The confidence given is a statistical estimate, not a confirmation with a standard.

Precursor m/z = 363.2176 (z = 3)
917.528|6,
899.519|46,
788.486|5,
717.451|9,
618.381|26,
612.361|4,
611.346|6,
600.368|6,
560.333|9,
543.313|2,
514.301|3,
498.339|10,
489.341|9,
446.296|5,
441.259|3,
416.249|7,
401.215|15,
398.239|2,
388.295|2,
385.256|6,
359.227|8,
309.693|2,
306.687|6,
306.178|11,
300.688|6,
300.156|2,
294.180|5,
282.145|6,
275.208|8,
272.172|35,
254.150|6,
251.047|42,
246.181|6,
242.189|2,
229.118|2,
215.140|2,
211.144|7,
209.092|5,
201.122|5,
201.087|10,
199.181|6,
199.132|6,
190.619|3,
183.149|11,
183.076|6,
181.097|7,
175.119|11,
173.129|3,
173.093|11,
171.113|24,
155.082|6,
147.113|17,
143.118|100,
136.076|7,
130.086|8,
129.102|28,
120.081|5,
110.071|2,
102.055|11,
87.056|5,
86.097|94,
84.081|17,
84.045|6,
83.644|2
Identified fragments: 147.113 = y1 +K; 275.208 = y2 +K; 388.295 = y3 +L; 489.341 = y4 +T; 618.381 = y5 +E; 309.693 = y5++; 717.451 = y6 +V; 359.227 = y6++; 788.486 = y7 +A; 917.528 = y8 +E; 171.113 = b2 +GL; 300.156 = b3 +E; 129.102 = y1-H2O; 130.086 = y1-NH3; 600.368 = y5-H2O; 300.688 = y5-H2O++; 899.519 = y8-H2O; 282.145 = b3-H2O; 143.118 = a2; 173.093 = internal EA-CO; 183.076 = internal EA-H2O; 201.087 = internal EA; 201.122 = internal VE-CO; 215.140 = internal TL; 229.118 = internal VE; 84.045 = immonium E-H2O; 84.081 = immonium K-NH3; 86.097 = immonium L/I; 102.055 = immonium E
Peptide: GLEAVETLKK (confidence 0.99)
Formula: C48H86N12O16; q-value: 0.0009; Residues whose order the peaks leave open: G1-L2

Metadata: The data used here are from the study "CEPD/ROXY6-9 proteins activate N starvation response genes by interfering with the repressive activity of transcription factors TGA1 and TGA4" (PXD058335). Organism(s): Arabidopsis thaliana. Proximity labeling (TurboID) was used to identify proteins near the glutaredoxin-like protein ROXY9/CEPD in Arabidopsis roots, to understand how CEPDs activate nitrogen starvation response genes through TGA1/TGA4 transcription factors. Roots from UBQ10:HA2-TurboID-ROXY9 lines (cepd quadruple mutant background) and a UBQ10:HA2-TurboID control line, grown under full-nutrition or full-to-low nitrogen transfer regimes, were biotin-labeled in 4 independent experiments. Experimental condition: strain: Col-0; material: root; treatment: biotin 150 µM, 1 h; extract: streptavidin pull-down of biotinylated proteins. The protease here was trypsin. These spectra were measured on Q Exactive HF. The software merged each recognised isotope cluster into one peak at charge 1.